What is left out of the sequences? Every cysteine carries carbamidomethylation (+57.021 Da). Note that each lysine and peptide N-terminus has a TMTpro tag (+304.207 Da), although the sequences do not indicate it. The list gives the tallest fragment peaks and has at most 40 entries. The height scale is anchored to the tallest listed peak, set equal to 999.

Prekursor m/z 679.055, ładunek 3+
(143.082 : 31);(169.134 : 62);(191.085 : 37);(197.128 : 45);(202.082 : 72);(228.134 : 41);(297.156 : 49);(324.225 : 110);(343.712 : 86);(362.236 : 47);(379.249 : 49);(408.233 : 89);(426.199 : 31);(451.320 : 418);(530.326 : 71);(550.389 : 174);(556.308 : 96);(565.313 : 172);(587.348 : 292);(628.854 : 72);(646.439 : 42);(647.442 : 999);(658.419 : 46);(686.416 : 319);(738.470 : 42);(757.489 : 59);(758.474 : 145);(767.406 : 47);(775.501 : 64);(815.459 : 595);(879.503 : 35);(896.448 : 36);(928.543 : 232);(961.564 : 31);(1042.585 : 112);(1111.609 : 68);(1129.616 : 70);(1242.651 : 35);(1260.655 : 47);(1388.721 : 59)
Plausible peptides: {"GPAGVELNSMQPVK": "99%"}
Mods: only the fixed ones
Formula: C77[13C]14H153N19[15N]4O26S
Share of listed intensity explained: 82%
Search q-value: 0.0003
Measured neutral mass: 2034.143 Da
Explained peaks:
y3+: 647.44
b6+: 815.46
y1+: 451.32
b5+: 686.42
b4+: 587.35
b7+: 928.54
y2+: 550.39
y4-NH3+: 758.47
b8+: 1042.59
y3++: 324.23
internal NS: 202.08
b3+: 530.33
b9+: 1129.62
b9-H2O+: 1111.61
y4+: 775.50
internal PV-CO: 169.13
b11+: 1388.72
y4-H2O+: 757.49
b10+: 1260.66
b1+: 362.24
a5+: 658.42
internal PV: 197.13
internal LN: 228.13
b10-H2O+: 1242.65

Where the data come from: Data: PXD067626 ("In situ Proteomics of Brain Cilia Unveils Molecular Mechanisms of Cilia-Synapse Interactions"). Organism of origin: Mus musculus. Sample conditions: extract: streptavidin-enriched biotinylated proteins; fraction: fraction 7. The digestion used trypsin. The method of fragmentation was HCD.